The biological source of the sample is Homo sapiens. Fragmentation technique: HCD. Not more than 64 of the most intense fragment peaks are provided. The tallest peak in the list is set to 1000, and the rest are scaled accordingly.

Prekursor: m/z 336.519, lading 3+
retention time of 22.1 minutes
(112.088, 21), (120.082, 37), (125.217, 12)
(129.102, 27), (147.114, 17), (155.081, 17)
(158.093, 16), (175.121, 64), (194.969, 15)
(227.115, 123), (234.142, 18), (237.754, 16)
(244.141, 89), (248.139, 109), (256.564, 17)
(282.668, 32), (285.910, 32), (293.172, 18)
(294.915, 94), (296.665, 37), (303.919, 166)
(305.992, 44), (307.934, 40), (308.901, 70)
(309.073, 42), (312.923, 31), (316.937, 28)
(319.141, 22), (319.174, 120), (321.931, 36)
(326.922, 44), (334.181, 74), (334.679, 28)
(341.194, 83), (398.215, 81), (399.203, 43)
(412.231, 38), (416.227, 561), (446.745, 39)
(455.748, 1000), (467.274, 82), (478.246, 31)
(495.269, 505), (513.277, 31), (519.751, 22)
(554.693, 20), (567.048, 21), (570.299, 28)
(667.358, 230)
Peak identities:
- y1 +R, 175.121
- y3 +SG, 319.174
- y4 +P, 416.227
- y5 +P, 513.277
- y6 +G, 570.299
- y7 +P, 667.358
- y7++, 334.181
- y8++ +R, 412.231
- y9++ +S, 455.748
- b3 +PSR, 341.194
- b5 +PG, 495.269
- b5++, 248.139
- b6++ +P, 296.665
- y1-NH3, 158.093
- y4-H2O, 398.215
- y4-NH3, 399.203
- y9-H2O++, 446.745
- b5-NH3, 478.246
- a5, 467.274
- internal PG, 155.081
- internal SR, 244.141
- immonium R-NH3, 112.088
Peptide: PSRPGPPSGR
P(correct): 99%
PTMs: none
Chemical formula: C42H70N16O13
Bonds covered: 8 of 9
Protein's organism: Homo sapiens
Observed mass: 1006.535 Da